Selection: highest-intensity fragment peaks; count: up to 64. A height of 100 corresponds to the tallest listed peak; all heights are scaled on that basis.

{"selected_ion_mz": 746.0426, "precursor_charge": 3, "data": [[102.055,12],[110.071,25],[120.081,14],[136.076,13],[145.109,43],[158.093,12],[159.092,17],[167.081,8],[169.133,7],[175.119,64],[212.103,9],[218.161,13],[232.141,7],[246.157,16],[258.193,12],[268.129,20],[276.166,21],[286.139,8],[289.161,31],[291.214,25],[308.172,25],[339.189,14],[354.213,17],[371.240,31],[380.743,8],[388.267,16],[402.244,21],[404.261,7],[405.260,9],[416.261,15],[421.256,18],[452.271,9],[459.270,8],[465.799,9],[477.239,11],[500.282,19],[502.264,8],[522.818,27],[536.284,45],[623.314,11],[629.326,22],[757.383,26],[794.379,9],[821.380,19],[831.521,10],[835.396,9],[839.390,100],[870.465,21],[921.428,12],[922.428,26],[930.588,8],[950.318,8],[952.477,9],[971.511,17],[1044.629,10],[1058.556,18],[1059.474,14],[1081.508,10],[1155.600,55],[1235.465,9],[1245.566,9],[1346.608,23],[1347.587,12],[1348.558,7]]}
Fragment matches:
175.12  y1
371.24  y3
500.28  y4
629.33  y5
757.38  y6
870.47  y7
971.51  y8
1058.56  y9
1155.60  y10
308.17  b1
421.26  b2
536.28  b3
623.31  b4
839.39  b6
952.48  b7
1081.51  b8
158.09  y1-17
354.21  y3-17
821.38  b6-18
268.13  int. PST-18
286.14  int. PST
102.06  imm(E)
136.08  imm(Y)
145.11  tag ion
Proposed peptide: [+144.1021]-YIDSTDLEPSTLQEEPVR
Confidence: 99%
Modified residues: an iTRAQ 4-plex tag on the N-terminus
Monoisotopic mass: 2235.1029 Da
Precursor error: +1.4 ppm
Explained intensity: 54%
Bonds covered: 15 of 17
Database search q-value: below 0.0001
Protein: CTP synthase 1 (Ctps1, P70698)

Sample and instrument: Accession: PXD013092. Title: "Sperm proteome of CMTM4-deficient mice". Sample source (organism): Mus musculus. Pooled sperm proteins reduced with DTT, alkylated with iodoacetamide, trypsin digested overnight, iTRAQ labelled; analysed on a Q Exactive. Protease: trypsin. Instrument used: Q Exactive.